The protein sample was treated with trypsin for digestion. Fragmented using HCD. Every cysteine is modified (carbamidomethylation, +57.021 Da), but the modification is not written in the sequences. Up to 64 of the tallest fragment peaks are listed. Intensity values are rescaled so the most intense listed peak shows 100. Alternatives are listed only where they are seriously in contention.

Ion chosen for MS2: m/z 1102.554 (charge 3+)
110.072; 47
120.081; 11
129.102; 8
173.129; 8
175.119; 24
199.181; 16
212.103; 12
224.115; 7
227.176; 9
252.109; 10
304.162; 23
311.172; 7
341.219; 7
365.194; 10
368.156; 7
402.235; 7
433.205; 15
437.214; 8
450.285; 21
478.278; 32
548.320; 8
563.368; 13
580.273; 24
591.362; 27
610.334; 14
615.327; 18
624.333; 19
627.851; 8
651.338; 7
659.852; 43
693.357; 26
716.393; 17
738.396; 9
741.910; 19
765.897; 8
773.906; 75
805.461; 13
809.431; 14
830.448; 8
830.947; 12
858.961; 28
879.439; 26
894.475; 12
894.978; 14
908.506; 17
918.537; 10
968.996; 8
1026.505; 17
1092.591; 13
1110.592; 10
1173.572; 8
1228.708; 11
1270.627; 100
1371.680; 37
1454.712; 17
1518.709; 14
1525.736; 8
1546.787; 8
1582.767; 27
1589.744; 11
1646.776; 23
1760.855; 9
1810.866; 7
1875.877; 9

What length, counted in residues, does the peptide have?
A total of 28 residues.

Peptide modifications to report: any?
Affirmative: oxidation on M6 and oxidation on M18.

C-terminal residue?
It is arginine (R).

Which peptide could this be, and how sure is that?
* LLNHIM[Oxidation]AVTTHALDLGAM[Oxidation]TPFFWLFEER	confident

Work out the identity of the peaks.
110.07 (imm(H)) | 120.08 (imm(F)) | 175.12 (y1) | 199.18 (a2) | 224.12 (int(NH-CO)) | 227.18 (b2) | 252.11 (int(NH)) | 304.16 (y2) | 341.22 (b3) | 365.19 (int(LNH)) | 433.21 (y3) | 437.21 (int(HALD)) | 450.29 (a4) | 478.28 (b4) | 563.37 (a5) | 580.27 (y4) | 591.36 (b5) | 615.33 (b11-H2O++) | 624.33 (b11++) | 651.34 (b12-NH3++) | 659.85 (b12++) | 693.36 (y5) | 716.39 (b13++) | 738.40 (b6) | 773.91 (b14++) | 809.43 (b7) | 830.45 (b15++) | 830.95 (b15++ isotope) | 858.96 (b16++) | 879.44 (y6) | 894.48 (b17++) | 894.98 (b17++ isotope) | 908.51 (b8) | 1026.51 (y7) | 1092.59 (b10-H2O) | 1110.59 (b10) | 1173.57 (y8) | 1270.63 (y9) | 1371.68 (y10) | 1454.71 (y11-CH4SO) | 1518.71 (y11) | 1582.77 (y13-CH4SO) | 1589.74 (y12) | 1646.78 (y13)